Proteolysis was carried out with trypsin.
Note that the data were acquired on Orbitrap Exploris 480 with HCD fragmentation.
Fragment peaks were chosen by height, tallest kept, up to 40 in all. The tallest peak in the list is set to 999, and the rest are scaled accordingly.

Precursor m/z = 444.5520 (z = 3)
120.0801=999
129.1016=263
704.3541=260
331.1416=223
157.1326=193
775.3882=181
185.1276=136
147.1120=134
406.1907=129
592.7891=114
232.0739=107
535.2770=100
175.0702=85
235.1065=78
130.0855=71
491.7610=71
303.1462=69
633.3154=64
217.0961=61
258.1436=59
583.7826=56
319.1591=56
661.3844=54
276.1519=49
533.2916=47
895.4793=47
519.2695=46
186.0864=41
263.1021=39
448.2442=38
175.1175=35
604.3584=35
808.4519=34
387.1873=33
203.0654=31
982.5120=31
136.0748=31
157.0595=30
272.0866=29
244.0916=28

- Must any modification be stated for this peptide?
  The answer is no.

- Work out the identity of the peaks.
  120.08 (Imm-F); 129.10 (y1-H2O+); 130.09 (y1-NH3+); 147.11 (y1+); 157.06 (internal SS-H2O); 175.07 (internal SS); 203.07 (internal DS); 235.11 (a2+); 258.14 (y2-H2O+); 263.10 (b2+); 276.15 (y2+); 387.19 (y3-H2O+); 448.24 (y7++); 491.76 (y8++); 533.29 (y4+); 535.28 (y9++); 583.78 (y10-H2O++); 592.79 (y10++); 661.38 (y5+); 808.45 (y6+); 895.48 (y7+); 982.51 (y8+)

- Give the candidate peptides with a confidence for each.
  FDSSSFKKEEK
Est. probability: 0.99
Alternatives: none found

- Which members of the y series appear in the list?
  y1, y2, y4, y5, y6, y7, y8, y9 and y10.